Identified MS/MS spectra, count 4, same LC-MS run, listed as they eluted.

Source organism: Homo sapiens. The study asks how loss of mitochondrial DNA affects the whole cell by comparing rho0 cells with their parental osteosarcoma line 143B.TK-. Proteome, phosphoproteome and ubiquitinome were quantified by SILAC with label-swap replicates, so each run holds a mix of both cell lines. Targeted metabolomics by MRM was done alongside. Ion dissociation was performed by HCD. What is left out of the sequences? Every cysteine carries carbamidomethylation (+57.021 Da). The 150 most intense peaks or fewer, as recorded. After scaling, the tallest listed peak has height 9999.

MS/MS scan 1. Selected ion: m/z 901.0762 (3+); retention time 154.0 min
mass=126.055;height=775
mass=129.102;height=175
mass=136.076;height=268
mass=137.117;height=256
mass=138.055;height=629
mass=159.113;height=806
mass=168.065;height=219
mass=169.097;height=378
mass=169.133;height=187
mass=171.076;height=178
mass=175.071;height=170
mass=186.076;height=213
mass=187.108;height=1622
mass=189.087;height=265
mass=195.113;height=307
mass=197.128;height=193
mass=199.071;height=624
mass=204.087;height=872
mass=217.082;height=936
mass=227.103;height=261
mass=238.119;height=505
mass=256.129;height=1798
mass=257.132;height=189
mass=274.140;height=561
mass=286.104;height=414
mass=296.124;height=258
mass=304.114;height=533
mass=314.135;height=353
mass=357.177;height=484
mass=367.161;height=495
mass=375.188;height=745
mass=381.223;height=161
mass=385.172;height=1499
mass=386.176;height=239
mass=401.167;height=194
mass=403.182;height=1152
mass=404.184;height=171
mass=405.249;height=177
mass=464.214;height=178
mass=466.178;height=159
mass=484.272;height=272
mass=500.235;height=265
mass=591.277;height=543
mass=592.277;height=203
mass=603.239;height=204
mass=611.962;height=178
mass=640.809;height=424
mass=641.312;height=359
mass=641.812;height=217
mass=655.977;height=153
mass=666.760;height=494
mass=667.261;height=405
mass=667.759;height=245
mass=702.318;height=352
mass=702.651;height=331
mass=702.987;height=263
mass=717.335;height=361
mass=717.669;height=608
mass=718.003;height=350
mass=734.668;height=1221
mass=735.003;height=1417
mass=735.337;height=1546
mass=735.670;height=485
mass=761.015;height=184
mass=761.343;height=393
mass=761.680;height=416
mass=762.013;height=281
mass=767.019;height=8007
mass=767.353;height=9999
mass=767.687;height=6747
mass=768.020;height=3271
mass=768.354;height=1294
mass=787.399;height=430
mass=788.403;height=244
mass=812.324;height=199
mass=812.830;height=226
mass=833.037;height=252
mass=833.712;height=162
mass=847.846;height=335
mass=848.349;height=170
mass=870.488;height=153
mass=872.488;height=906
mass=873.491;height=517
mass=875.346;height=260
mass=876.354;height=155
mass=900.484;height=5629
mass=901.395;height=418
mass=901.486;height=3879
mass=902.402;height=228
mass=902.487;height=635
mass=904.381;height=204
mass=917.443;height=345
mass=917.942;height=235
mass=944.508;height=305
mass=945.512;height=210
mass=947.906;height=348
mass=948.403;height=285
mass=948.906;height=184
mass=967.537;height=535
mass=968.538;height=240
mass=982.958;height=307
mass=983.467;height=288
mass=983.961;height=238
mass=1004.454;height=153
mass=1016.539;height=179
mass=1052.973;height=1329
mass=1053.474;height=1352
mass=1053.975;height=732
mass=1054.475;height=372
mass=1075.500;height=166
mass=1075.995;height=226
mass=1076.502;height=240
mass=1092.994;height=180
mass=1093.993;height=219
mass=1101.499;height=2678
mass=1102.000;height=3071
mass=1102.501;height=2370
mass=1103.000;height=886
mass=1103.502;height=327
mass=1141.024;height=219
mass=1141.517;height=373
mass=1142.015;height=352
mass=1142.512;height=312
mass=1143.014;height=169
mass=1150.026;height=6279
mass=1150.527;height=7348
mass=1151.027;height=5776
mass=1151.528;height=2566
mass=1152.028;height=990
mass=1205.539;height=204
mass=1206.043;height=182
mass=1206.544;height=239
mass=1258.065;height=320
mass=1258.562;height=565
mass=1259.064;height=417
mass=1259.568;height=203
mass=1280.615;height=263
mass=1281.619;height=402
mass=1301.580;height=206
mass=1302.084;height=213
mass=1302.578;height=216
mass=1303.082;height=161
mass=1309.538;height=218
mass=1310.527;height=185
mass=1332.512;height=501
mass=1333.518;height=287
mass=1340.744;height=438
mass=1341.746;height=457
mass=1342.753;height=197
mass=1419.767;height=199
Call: VSSEPPPLSLAGPHPGMGDASNHMGQM
Conf.: 99%
Error: -1.0 ppm; Bond coverage: 15 of 26; Source protein: Transcription factor 4 (TCF4, P15884); Protein's organism: Homo sapiens; Neutral mass: 2700.207 Da
Peak identities:
1150.527 → y23²⁺ 13C
1150.026 → y23²⁺
1151.027 → y23²⁺ 13C2
1102.000 → y22²⁺ 13C
1101.499 → y22²⁺
1151.528 → y23²⁺ 13C3
1102.501 → y22²⁺ 13C2
256.129 → b3-H2O
187.108 → b2
385.172 → b4-H2O
1053.474 → y21²⁺ 13C
1052.973 → y21²⁺
403.182 → b4
217.082 → SE internal
1103.000 → y22²⁺ 13C3
159.113 → a2
375.188 → a4
1053.975 → y21²⁺ 13C2
199.071 → SE-H2O internal
1258.562 → y25²⁺ 13C
274.140 → b3
304.114 → SSE internal
1332.512 → y13
666.760 → y13²⁺
1259.064 → y25²⁺ 13C2
286.104 → SSE-H2O internal
667.261 → y13²⁺ 13C
169.097 → b2-H2O
1141.517 → y23-NH3²⁺
1054.475 → y21²⁺ 13C3
314.135 → SEP internal
1142.015 → y23-NH3²⁺ 13C
947.906 → y19²⁺
847.846 → y17²⁺
1258.065 → y25²⁺
1142.512 → y23-NH3²⁺ 13C2
195.113 → PP internal
1333.518 → y13 13C
948.403 → y19²⁺ 13C
500.235 → b5
189.087 → SE-CO internal
227.103 → EP internal
875.346 → y8
296.124 → SEP-H2O internal
667.759 → y13²⁺ 13C2
1206.544 → y24-H2O²⁺ 13C2
386.176 → b4-H2O 13C
812.830 → y16²⁺ 13C
1141.024 → y23-H2O²⁺
1302.578 → y26²⁺ 13C2
1302.084 → y26²⁺ 13C
1301.580 → y26²⁺
1205.539 → y24-H2O²⁺
603.239 → y5
904.381 → y18²⁺
1259.568 → y25²⁺ 13C3
812.324 → y16²⁺
401.167 → SSEP internal
257.132 → b3-H2O 13C
948.906 → y19²⁺ 13C2
1206.043 → y24-H2O²⁺ 13C
1092.994 → y22-NH3²⁺
405.249 → PPPL internal
404.184 → b4 13C
848.349 → y17²⁺ 13C
175.071 → SS internal
1143.014 → y23-NH3²⁺ 13C3
1303.082 → y26²⁺ 13C3
466.178 → y4
876.354 → y8 13C
1004.454 → y20²⁺

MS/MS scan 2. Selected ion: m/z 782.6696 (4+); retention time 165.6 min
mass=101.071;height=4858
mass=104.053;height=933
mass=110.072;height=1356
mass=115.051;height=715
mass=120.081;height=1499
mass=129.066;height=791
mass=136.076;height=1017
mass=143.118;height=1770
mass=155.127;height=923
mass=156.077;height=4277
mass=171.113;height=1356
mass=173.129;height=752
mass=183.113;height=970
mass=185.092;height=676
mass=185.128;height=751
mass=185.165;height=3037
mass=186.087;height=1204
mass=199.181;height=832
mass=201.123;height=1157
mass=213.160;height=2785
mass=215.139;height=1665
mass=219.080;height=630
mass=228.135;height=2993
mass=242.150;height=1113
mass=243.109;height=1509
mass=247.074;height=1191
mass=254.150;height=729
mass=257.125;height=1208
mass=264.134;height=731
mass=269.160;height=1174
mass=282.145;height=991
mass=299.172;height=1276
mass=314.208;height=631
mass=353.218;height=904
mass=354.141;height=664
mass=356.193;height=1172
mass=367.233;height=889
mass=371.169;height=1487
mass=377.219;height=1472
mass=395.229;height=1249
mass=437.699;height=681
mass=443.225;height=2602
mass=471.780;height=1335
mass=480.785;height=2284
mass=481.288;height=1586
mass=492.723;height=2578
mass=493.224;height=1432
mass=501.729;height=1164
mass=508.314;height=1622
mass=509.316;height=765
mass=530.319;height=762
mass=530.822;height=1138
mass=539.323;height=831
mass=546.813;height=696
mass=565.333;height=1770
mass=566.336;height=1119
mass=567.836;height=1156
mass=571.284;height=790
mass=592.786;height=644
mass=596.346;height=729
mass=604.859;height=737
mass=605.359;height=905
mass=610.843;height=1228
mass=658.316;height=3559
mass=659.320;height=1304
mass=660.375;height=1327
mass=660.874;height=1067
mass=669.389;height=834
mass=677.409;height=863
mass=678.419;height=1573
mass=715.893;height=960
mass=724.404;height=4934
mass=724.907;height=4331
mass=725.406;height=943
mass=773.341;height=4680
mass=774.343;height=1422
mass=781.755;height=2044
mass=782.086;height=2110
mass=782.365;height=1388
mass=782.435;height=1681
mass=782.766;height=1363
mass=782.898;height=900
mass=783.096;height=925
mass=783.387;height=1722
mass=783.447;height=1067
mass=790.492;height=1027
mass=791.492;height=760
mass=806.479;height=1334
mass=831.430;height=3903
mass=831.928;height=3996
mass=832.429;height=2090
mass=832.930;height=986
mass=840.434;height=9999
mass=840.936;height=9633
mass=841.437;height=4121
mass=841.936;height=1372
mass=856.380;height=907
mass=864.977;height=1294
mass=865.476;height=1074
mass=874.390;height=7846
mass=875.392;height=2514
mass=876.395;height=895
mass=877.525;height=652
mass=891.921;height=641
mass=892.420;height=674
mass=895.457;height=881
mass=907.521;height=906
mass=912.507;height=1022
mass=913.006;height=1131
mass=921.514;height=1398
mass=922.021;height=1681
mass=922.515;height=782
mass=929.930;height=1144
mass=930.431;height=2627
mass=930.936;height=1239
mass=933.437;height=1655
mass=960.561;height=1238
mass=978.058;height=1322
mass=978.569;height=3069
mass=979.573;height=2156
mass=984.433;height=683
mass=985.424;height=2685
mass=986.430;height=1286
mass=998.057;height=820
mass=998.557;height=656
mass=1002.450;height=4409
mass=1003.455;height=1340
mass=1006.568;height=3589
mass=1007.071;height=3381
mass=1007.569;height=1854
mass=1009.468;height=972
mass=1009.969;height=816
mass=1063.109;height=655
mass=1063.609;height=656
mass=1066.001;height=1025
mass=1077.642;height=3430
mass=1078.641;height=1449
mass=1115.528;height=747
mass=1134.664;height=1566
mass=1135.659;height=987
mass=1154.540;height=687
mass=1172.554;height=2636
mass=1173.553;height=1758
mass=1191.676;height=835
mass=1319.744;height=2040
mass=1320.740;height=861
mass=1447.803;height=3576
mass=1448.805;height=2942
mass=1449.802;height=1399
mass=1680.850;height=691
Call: LNPRPVLSTVGGQQPPSLIGIQTDSQSSLH at M+1
Conf.: 90%
Bond coverage: 23 of 29; Source protein: REST corepressor 3 (RCOR3, Q9P2K3); Protein's organism: Homo sapiens; Neutral mass: 3126.649 Da (M+1 peak)
Peak identities:
840.434 → y16²⁺
840.936 → y16²⁺ 13C
874.390 → y8
724.404 → b14²⁺
101.071 → Q immonium
773.341 → y7
1002.450 → y9
724.907 → b14²⁺ 13C
156.077 → y1
841.437 → y16²⁺ 13C2
831.928 → y16-H2O²⁺ 13C
831.430 → y16-H2O²⁺
1006.568 → b20²⁺
1447.803 → b14
658.316 → y6
1077.642 → b10
1007.071 → b20²⁺ 13C
978.569 → b9
185.165 → VL-CO internal
228.135 → b2
1448.805 → b14 13C
213.160 → VL internal
985.424 → y9-NH3
1172.554 → y11
443.225 → y4
492.723 → y9-H2O²⁺
875.392 → y8 13C
480.785 → b9-H2O²⁺
979.573 → b9 13C
832.429 → y16-H2O²⁺ 13C2
1319.744 → b13
1007.569 → b20²⁺ 13C2
143.118 → IG-CO internal
565.333 → PPSLIG internal
1173.553 → y11 13C
922.021 → b18²⁺ 13C
508.314 → PPSLI internal
481.288 → b9-H2O²⁺ 13C
678.419 → b6 13C
1134.664 → b11
243.109 → GGQ internal
371.169 → GGQQ internal
1078.641 → b10 13C
493.224 → y9-H2O²⁺ 13C
774.343 → y7 13C
1449.802 → b14 13C2
921.514 → b18²⁺
841.936 → y16²⁺ 13C3
110.072 → H immonium
171.113 → IG internal
1003.455 → y9 13C
660.375 → b13²⁺
978.058 → b19²⁺
659.320 → y6 13C
864.977 → b17²⁺
986.430 → y9-NH3 13C
299.172 → GIQ internal
395.229 → PPSL internal
960.561 → b9-H2O
257.125 → QQ internal
186.087 → GQ internal
269.160 → y2
356.193 → y3
501.729 → y9²⁺
201.123 → LS internal
567.836 → b11²⁺
530.822 → b10-H2O²⁺ 13C
913.006 → b18-H2O²⁺ 13C
566.336 → PPSLIG internal 13C
242.150 → IQ internal
865.476 → b17²⁺ 13C
660.874 → b13²⁺ 13C
790.492 → b7
912.507 → b18-H2O²⁺
282.145 → PPS internal
1135.659 → b11 13C
832.930 → y16-H2O²⁺ 13C3
183.113 → LS-H2O internal
715.893 → b14-NH3²⁺
725.406 → b14²⁺ 13C2
856.380 → y8-H2O
876.395 → y8 13C2
895.457 → y17-H2O²⁺
677.409 → b6
1320.740 → b13 13C
1191.676 → b12
539.323 → b10²⁺
998.057 → b20-NH3²⁺
571.284 → y5
922.515 → b18²⁺ 13C2
509.316 → PPSLI internal 13C
530.319 → b10-H2O²⁺
791.492 → b7 13C
173.129 → LS-CO internal
1115.528 → y10
264.134 → PPS-H2O internal
596.346 → b12²⁺
115.051 → GG internal
1154.540 → y11-H2O
984.433 → y9-H2O
437.699 → y8²⁺
185.092 → PS internal
998.557 → b20-NH3²⁺ 13C
1063.609 → b21²⁺ 13C
1063.109 → b21²⁺
877.525 → b8
314.208 → SLI internal

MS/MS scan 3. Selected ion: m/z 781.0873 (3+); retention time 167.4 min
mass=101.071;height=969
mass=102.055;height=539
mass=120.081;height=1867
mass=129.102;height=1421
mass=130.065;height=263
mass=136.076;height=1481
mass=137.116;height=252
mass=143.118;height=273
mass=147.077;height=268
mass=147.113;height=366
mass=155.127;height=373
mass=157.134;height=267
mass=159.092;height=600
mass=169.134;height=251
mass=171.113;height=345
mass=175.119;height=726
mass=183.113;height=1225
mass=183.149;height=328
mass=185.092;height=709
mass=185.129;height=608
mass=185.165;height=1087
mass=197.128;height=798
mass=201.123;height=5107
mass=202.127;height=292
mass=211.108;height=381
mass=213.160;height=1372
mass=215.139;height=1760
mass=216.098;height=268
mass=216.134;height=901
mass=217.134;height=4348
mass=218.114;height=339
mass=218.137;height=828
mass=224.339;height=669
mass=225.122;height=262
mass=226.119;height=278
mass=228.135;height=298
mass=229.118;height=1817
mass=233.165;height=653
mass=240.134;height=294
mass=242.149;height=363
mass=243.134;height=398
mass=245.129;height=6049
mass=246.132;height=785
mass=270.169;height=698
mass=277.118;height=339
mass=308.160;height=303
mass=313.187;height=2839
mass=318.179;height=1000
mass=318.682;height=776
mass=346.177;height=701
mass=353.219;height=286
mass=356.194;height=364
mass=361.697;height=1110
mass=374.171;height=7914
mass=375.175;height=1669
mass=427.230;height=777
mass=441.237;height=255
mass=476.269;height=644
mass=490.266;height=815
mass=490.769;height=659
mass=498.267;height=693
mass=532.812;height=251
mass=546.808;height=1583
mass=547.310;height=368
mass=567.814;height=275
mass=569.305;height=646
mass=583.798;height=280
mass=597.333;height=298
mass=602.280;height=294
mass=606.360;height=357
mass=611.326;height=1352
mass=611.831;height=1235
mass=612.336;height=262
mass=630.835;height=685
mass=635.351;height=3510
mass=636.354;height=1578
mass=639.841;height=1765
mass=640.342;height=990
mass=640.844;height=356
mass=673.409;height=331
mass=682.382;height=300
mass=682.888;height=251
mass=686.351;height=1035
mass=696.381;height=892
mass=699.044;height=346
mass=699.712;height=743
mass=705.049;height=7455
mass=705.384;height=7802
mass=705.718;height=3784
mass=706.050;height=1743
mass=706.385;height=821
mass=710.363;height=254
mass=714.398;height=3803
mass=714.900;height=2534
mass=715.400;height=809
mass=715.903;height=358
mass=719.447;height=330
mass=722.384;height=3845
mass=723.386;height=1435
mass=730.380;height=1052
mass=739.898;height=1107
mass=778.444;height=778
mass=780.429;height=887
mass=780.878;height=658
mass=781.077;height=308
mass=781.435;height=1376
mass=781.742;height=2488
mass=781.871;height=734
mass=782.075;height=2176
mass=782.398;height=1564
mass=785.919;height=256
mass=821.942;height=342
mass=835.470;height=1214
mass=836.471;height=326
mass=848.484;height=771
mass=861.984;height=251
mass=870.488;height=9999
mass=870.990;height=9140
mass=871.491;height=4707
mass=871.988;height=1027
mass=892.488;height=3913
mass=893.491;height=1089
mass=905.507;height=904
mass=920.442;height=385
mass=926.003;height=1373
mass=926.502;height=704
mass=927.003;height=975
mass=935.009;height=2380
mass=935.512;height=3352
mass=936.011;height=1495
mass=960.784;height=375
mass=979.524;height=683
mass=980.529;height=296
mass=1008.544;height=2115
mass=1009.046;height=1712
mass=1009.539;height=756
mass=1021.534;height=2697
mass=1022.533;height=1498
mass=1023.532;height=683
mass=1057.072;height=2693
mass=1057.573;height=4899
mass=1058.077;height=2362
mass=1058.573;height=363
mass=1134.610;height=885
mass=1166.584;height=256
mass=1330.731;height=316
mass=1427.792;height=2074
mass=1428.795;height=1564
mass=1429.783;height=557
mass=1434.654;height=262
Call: EVPFEPSKPPVIEGLSPTVYR
Conf.: 99%
Error: +1.5 ppm; Bond coverage: 14 of 20; Source protein: HIG1 domain family member 2A, mitochondrial (HIGD2A, Q9BW72); Protein's organism: Homo sapiens; Neutral mass: 2340.240 Da
Peak identities:
870.488 → y16²⁺
870.990 → y16²⁺ 13C
374.171 → PFE internal
705.384 → y19³⁺ 13C
705.049 → y19³⁺
245.129 → PF internal
201.123 → a2
1057.573 → y19²⁺ 13C
871.491 → y16²⁺ 13C2
217.134 → PF-CO internal
892.488 → y8
722.384 → y6
714.398 → y13²⁺
705.718 → y19³⁺ 13C2
635.351 → y5
935.512 → y17²⁺ 13C
313.187 → PSK internal
1021.534 → y9
1057.072 → y19²⁺
714.900 → y13²⁺ 13C
935.009 → y17²⁺
1058.077 → y19²⁺ 13C2
1008.544 → y18²⁺
1427.792 → y13
120.081 → F immonium
229.118 → b2
215.139 → IE-CO internal
706.050 → y19³⁺ 13C3
1009.046 → y18²⁺ 13C
375.175 → PFE internal 13C
636.354 → y5 13C
1428.795 → y13 13C
1022.533 → y9 13C
936.011 → y17²⁺ 13C2
136.076 → Y immonium
723.386 → y6 13C
926.003 → y17-H2O²⁺
213.160 → VI internal
835.470 → y7
361.697 → y6²⁺
893.491 → y8 13C
185.165 → VI-CO internal
686.351 → PFEPSK internal
871.988 → y16²⁺ 13C3
318.179 → y5²⁺
927.003 → y17-H2O²⁺ 13C2
216.134 → SK internal
1134.610 → y10
218.137 → PF-CO internal 13C
715.400 → y13²⁺ 13C2
197.128 → VP internal
246.132 → PF internal 13C
778.444 → y14²⁺
318.682 → y5²⁺ 13C
1009.539 → y18²⁺ 13C2
175.119 → y1
185.092 → PS internal
926.502 → y17-H2O²⁺ 13C
1023.532 → y9 13C2
102.055 → a1
243.134 → IE internal
211.108 → b2-H2O
1058.573 → y19²⁺ 13C3
715.903 → y13²⁺ 13C3
606.360 → PSKPPV internal
171.113 → GL internal
277.118 → FE internal
836.471 → y7 13C
1330.731 → y12
308.160 → b3-H2O
602.280 → b5
202.127 → a2 13C
567.814 → y10²⁺
143.118 → GL-CO internal
225.122 → IE-H2O internal
169.134 → VP-CO internal

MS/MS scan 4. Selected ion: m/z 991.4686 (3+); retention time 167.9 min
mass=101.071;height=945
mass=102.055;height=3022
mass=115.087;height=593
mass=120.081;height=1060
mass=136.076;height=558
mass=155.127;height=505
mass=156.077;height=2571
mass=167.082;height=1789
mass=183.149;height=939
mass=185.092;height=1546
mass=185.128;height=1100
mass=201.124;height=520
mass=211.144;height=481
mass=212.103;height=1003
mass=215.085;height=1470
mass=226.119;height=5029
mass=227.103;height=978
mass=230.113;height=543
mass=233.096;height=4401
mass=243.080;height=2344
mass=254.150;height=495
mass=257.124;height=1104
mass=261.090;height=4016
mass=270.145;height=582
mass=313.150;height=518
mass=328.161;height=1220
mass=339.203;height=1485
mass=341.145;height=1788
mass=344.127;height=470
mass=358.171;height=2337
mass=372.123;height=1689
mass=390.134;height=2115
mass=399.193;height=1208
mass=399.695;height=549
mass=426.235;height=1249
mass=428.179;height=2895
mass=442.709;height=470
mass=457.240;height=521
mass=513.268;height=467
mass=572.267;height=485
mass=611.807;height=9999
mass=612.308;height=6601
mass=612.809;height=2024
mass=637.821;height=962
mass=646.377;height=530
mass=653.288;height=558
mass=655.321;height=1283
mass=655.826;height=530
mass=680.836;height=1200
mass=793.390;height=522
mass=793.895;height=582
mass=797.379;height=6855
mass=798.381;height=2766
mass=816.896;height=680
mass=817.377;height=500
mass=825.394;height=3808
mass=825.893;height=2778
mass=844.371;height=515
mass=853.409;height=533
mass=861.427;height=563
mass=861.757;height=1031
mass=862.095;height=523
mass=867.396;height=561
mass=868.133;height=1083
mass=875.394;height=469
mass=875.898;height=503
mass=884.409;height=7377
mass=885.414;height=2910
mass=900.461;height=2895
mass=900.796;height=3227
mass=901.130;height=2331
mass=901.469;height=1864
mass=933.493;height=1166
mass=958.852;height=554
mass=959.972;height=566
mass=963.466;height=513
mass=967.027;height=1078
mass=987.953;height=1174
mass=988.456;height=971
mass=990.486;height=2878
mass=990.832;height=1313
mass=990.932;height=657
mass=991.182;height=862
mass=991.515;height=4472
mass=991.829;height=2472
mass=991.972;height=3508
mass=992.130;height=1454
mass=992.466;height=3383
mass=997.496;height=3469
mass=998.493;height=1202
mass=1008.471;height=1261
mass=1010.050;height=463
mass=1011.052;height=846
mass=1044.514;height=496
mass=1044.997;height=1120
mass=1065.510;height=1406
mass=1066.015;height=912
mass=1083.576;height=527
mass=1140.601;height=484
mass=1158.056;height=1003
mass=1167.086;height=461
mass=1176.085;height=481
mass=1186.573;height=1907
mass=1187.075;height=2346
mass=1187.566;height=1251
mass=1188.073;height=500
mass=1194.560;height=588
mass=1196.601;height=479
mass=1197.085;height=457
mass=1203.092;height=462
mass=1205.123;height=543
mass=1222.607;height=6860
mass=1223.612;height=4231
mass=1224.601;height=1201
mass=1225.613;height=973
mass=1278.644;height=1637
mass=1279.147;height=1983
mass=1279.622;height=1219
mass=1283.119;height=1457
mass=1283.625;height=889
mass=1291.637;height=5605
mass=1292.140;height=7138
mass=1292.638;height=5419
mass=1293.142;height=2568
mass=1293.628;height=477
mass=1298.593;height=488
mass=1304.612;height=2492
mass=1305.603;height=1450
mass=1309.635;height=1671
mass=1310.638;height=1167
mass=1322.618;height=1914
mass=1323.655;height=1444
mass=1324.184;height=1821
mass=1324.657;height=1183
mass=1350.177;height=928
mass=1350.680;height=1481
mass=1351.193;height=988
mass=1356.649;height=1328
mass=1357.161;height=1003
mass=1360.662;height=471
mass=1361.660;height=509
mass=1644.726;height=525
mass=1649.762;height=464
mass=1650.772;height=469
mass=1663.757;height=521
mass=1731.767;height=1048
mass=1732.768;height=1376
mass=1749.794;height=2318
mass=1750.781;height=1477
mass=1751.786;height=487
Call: EMEPLGWIHTQPNESPQLSPQDVTTH at M+1
Conf.: 90%
Bond coverage: 17 of 25; Source protein: Pre-mRNA-processing-splicing factor 8 (PRPF8, Q6P2Q9); Protein's organism: Homo sapiens; Neutral mass: 2971.384 Da (M+1 peak)
Peak identities:
611.807 → y11²⁺
884.409 → y8
1292.140 → y23²⁺ 13C
1222.607 → y11
797.379 → y7
612.308 → y11²⁺ 13C
1291.637 → y23²⁺
1292.638 → y23²⁺ 13C2
226.119 → QP internal
233.096 → a2
1223.612 → y11 13C
261.090 → b2
825.394 → y15²⁺
997.496 → y9
102.055 → a1
885.414 → y8 13C
428.179 → PNES internal
825.893 → y15²⁺ 13C
798.381 → y7 13C
156.077 → y1
1293.142 → y23²⁺ 13C3
1304.612 → b11-H2O
1187.075 → y21²⁺ 13C
243.080 → b2-H2O
358.171 → y3
1749.794 → b15
390.134 → b3
612.809 → y11²⁺ 13C2
1322.618 → b11
1186.573 → y21²⁺
167.082 → SP-H2O internal
341.145 → PNE internal
372.123 → b3-H2O
1309.635 → y12
185.092 → SP internal
339.203 → PQL internal
1283.119 → y23-NH3²⁺
1732.768 → b15-NH3
655.321 → y12²⁺
1008.471 → y18²⁺
1187.566 → y21²⁺ 13C2
426.235 → SPQL internal
399.193 → y7²⁺
998.493 → y9 13C
987.953 → b17²⁺
1310.638 → y12 13C
257.124 → y2
1731.767 → b15-H2O
861.757 → y23³⁺ 13C
212.103 → PN internal
1158.056 → y20²⁺
227.103 → EP internal
988.456 → b17²⁺ 13C
101.071 → Q immonium
183.149 → PL-CO internal
1283.625 → y23-NH3²⁺ 13C
1194.560 → b10
861.427 → y23³⁺
653.288 → PNESPQ internal
399.695 → y7²⁺ 13C
230.113 → TQ internal
655.826 → y12²⁺ 13C
862.095 → y23³⁺ 13C2
457.240 → y4
201.124 → LS internal
313.150 → SPQ internal
875.898 → b15²⁺ 13C
1188.073 → y21²⁺ 13C3
572.267 → y5
211.144 → PL internal
442.709 → y8²⁺
875.394 → b15²⁺
1650.772 → y15 13C
1649.762 → y15